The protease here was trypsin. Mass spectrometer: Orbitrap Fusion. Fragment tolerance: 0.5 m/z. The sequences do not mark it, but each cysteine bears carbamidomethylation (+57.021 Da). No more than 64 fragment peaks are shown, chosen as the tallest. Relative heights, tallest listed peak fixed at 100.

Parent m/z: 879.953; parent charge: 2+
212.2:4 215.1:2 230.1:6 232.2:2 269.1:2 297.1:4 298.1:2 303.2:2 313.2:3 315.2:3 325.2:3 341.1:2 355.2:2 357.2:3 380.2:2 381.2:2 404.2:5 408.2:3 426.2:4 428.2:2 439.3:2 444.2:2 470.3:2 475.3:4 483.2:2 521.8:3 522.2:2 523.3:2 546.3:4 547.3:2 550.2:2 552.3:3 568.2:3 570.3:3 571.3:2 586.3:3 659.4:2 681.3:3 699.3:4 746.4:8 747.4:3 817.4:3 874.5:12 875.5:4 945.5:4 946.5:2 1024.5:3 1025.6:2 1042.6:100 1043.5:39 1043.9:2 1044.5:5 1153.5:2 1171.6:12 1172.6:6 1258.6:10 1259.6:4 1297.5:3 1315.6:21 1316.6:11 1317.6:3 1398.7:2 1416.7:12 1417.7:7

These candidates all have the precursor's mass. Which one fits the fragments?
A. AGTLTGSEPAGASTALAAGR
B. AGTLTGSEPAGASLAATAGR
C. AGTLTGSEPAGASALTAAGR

Candidate B, AGTLTGSEPAGASLAATAGR.

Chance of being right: 0.99
Assignments: y12 1042.6 | y12 isotope 1043.5 | y15 1315.6 | y16 1416.7 | y10 874.5 | y13 1171.6 | y15 isotope 1316.6 | y14 1258.6 | y8 746.4 | y16 isotope 1417.7 | b3 230.1 | y13 isotope 1172.6 | y4 404.2 | y14 isotope 1259.6 | b5-H2O 426.2 | y6 546.3 | y11 945.5 | b8-H2O 699.3 | y10 isotope 875.5 | b3-H2O 212.2 | y5 475.3 | y9 817.4 | y12-H2O 1024.5 | y15-H2O 1297.5 | b4-H2O 325.2 | y8 isotope 747.4 | y12++ 521.8 | a4 315.2 | b7-H2O 570.3 | y13++ 586.3 | y7 659.4 | y11 isotope 946.5 | b5 444.2 | b6-H2O 483.2 | y3 303.2 | y2 232.2 | y6 isotope 547.3 | y16-H2O 1398.7 | y2-NH3 215.1